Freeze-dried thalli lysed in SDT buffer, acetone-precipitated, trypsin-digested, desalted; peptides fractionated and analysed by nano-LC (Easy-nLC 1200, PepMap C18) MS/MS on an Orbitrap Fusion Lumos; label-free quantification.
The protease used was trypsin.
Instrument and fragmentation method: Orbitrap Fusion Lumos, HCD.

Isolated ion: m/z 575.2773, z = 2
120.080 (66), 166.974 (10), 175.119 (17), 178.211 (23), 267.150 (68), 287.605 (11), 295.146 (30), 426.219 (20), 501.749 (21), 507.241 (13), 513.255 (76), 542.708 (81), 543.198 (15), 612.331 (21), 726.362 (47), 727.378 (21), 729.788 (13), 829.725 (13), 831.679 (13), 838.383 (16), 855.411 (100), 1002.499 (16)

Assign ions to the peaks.
m/z 120.08: F immonium
m/z 175.12: y1+
m/z 267.15: a2+
m/z 295.15: b2+
m/z 426.22: y3+
m/z 501.75: y8++
m/z 513.26: y4+
m/z 612.33: y5+
m/z 726.36: y6+
m/z 838.38: y7-NH3+
m/z 855.41: y7+

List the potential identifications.
FFENVSHNR - 0.99

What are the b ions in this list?
b2.

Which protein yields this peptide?
Uncharacterized protein (I4F81_004652, A0ACC3BWK5, Pyropia yezoensis), residues 140 to 148.